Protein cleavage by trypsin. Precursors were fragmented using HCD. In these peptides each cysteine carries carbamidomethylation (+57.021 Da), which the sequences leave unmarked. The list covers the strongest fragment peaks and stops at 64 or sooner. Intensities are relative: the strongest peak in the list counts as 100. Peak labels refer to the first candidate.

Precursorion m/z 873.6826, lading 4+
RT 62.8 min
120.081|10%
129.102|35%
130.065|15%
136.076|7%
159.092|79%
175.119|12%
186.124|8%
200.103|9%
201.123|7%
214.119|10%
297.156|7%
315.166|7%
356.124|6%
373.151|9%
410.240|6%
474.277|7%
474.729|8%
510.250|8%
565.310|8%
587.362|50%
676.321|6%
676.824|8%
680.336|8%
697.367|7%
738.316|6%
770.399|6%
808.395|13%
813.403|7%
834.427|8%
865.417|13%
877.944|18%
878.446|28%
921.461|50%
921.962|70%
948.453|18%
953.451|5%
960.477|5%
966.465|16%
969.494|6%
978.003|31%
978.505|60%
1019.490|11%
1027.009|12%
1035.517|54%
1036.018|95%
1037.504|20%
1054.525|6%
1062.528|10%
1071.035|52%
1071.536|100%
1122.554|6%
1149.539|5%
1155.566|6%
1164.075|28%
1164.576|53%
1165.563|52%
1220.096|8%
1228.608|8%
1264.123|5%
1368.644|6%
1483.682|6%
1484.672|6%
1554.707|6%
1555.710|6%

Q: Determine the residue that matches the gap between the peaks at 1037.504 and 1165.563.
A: Measured gap 128.059 versus residue mass 128.059: a match to glutamine (Q).

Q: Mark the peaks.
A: 175.119 y1 +R | 474.277 y4 +GKN | 587.362 y5 +I | 960.477 y8 +EED | 770.399 y12(2+) | 834.427 y13(2+) +Q | 877.944 y14(2+) +S | 921.461 y15(2+) +S | 978.003 y16(2+) +L | 1035.517 y17(2+) +D | 1071.035 y18(2+) +A | 1164.075 y19(2+) +W | 214.119 b2 +(+43.01)-AV | 315.166 b3 +T | 565.310 b5 +LH | 680.336 b6 +D | 808.395 b7 +Q | 865.417 b8 +G | 966.465 b9 +T | 1037.504 b10 +A | 1165.563 b11 +Q | 676.321 b12(2+) +W | 969.494 y16-17(2+) | 1027.009 y17-17(2+) | 1062.528 y18-17(2+) | 1155.566 y19-17(2+) | 297.156 b3-18 | 410.240 b4-18 | 948.453 b9-18 | 474.729 b9-18(2+) | 1019.490 b10-18 | 510.250 b10-18(2+) | 186.124 a2 | 1164.576 p(3+) | 200.103 int AQ | 201.123 int VT | 373.151 int WAD | 120.081 Imm-F | 136.076 Imm-Y | 159.092 Imm-W | 676.824 b12(2+) 13C | 878.446 y14(2+) 13C | 921.962 y15(2+) 13C | 978.505 y16(2+) 13C | 1036.018 y17(2+) 13C | 1071.536 y18(2+) 13C

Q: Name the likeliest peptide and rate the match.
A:
1) (+43.01)-AVTLHDQGTAQWADLSSQFYLREEDIGKNR	99%

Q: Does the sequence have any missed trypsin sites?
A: The number of missed sites is 2: after R22 and K28.

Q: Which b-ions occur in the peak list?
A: b2, b3, b5, b6, b7, b8, b9, b10, b11 and b12.

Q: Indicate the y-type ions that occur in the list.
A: y1, y4, y5, y8, y12, y13, y14, y15, y16, y17, y18 and y19.